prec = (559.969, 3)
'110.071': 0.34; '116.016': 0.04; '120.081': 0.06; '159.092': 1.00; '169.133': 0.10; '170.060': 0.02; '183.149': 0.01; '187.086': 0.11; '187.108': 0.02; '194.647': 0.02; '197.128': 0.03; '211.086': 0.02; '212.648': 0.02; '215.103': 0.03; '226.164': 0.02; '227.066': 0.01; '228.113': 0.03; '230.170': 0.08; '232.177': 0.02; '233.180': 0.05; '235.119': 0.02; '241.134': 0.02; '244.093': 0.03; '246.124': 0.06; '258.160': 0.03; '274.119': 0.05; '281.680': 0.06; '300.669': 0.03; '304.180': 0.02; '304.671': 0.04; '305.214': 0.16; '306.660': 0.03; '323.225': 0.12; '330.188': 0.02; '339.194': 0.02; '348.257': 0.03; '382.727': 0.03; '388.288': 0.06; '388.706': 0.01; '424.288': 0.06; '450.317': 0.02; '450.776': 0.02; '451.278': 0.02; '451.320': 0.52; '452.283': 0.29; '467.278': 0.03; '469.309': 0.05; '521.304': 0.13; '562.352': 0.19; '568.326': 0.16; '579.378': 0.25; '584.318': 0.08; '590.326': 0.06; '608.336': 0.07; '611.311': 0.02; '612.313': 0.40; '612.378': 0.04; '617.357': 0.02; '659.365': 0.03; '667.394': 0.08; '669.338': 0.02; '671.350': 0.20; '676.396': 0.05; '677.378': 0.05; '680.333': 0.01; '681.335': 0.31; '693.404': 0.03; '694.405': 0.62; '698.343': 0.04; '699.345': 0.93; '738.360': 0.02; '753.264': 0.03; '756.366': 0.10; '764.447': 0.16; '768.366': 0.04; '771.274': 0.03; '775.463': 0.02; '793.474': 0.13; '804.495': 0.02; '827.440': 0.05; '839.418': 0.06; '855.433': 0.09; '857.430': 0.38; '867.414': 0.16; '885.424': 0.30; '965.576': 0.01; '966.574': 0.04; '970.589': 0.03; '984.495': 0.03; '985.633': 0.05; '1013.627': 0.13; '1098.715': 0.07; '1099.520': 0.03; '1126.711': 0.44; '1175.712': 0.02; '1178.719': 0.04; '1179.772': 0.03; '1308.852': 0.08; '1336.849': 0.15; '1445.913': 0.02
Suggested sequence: (tmtpro)-FC(cam)SWVDQK(tmtpro), very high
PTMs: a TMTpro tag on the N-terminus, carbamidomethylation on C2 and a TMTpro tag on K8
Formula: C64[13C]14H118N14[15N]4O20S
Matched intensity: 62%
Source protein: Phosphoglycerate mutase (Bpgm, Q7TP58)
Protein positions: 22-29
Observed mass: 1676.885 Da
Residues the ladder does not order: none
Ion assignments: 159.092: W immonium | 699.345: b3 | 694.405: y3 | 451.320: y1 | 612.313: b2 | 857.430: a4 | 681.335: b3-H2O | 885.424: b4 | 452.283: b1 | 579.378: y2 | 671.350: a3 | 562.352: y2-NH3 | 305.214: intact tag | 867.414: b4-H2O | 793.474: y4 | 584.318: a2 | 120.081: F immonium | 281.680: y2-NH3^2+ | 424.288: a1 | 246.124: internal SW-CO | 677.378: y3-NH3 | 274.119: internal SW | 676.396: y3-H2O | 215.103: internal VD | 244.093: internal DQ | 1099.520: b6 | 984.495: b5 | 187.108: internal VD-CO | 775.463: y4-H2O | 339.194: y3-NH3^2+ | 226.164: y1^2+

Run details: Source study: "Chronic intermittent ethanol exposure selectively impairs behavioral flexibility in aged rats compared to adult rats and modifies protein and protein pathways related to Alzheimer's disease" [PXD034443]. Derived from Rattus norvegicus. Sample details: material: hippocampus; time: aged (70 weeks old at start); tmt mix: ethanol gavage and water gavage rats; fraction: 12. Enzymatic digestion was performed using trypsin. Instrument: Q Exactive HF.